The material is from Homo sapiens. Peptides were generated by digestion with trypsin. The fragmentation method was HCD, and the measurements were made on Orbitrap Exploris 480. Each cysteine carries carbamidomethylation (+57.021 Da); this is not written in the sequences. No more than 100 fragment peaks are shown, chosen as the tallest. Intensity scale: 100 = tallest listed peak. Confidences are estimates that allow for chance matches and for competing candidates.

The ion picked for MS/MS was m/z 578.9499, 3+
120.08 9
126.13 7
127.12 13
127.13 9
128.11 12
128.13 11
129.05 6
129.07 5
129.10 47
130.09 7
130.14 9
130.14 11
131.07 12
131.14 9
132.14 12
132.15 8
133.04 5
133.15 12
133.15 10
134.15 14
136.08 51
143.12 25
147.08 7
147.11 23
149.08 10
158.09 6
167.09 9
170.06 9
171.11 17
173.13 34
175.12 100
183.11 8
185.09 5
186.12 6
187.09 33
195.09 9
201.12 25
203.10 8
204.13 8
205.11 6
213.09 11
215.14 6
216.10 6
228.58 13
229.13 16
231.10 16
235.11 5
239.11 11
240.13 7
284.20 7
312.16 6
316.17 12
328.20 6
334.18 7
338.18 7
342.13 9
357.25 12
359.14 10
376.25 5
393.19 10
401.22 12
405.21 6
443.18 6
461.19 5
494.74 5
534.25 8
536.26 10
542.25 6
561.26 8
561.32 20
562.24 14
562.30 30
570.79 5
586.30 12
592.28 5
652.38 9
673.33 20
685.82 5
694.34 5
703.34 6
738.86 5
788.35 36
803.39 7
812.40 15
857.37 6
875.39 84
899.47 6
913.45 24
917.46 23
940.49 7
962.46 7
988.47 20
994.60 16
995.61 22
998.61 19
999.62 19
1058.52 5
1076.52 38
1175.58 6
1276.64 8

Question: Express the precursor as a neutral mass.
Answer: 1733.828 Da, where the mass equals 3 times (m/z − 1.00728).

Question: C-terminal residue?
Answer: Lysine, i.e. K.

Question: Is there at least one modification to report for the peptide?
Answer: No, there is none to report.

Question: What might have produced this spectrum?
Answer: VTEETVYTCTGHPLK (confidence 99%)

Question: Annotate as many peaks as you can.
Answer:
ion	m/z
y1-H2O	129.10
y1-NH3	130.09
immonium C(cam)	133.04
immonium Y	136.08
y1	147.11
a2	173.13
b2-H2O	183.11
b2	201.12
b3-H2O	312.16
y3	357.25
int. TGHP	393.19
int. TEET	461.19
b5-H2O	542.25
y6	652.38
y12-H2O²⁺	694.34
y12²⁺	703.34
y7	812.40
y8	913.45
y9-H2O	1058.52
y9	1076.52
y10	1175.58
y11	1276.64

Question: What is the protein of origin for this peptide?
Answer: Replication factor C subunit 5 (RFC5, P40937), residues 230 to 244.

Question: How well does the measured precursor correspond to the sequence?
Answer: Computed m/z 578.9504, giving -0.9 ppm error.

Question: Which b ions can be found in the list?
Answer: b2.